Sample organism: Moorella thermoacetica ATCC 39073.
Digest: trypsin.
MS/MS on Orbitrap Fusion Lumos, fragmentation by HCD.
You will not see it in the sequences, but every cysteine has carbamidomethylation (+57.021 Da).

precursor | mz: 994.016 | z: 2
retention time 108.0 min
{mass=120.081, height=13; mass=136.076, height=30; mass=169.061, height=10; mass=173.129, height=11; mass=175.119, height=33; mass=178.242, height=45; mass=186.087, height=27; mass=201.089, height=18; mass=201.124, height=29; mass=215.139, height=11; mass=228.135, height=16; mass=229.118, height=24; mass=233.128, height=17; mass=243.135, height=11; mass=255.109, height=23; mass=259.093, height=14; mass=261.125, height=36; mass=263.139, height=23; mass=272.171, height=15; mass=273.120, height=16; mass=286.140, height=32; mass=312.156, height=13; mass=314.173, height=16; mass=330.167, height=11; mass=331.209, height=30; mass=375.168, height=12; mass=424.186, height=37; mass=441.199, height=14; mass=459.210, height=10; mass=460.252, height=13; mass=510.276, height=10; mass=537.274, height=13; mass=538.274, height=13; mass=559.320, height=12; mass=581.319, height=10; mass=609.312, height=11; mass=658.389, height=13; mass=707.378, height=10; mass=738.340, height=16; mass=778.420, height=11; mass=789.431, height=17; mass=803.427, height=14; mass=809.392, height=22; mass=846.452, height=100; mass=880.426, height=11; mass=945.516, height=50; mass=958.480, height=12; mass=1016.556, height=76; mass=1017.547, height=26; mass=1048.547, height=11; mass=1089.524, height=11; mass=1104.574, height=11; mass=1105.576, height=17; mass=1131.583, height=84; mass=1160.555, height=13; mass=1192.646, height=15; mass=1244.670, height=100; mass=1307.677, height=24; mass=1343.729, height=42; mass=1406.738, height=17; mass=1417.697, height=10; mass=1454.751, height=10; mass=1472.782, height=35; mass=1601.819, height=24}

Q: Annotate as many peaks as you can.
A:
  175.119 y1
  331.209 y3
  460.252 y4
  559.320 y5
  658.389 y6
  789.431 y7
  846.452 y8
  945.516 y9
  1016.556 y10
  1131.583 y11
  1244.670 y12
  1343.729 y13
  1472.782 y14
  1601.819 y15
  186.087 b2
  273.120 b3
  169.061 b2-NH3
  255.109 b3-H2O
  173.129 int(SL-CO)
  201.124 int(SL)
  215.139 int(LE-CO)
  228.135 int(AVG)
  243.135 int(LE)
  259.093 int(EE)
  312.156 int(SLE-H2O)
  330.167 int(SLE)
  459.210 int(SLEE)

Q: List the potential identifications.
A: GQSLEEVLDAVGMVVEGVR
Chance of being right: 0.99
Not ruled out: none
Likely interfering peptide: DLGLMAMSYGYVYVASVAMGASHSQLMK, 3+, precursor 994.14. Ions: b2 229.118, b3 286.140, y9 958.480, y10 1089.524, y11 1160.555, y14 1417.697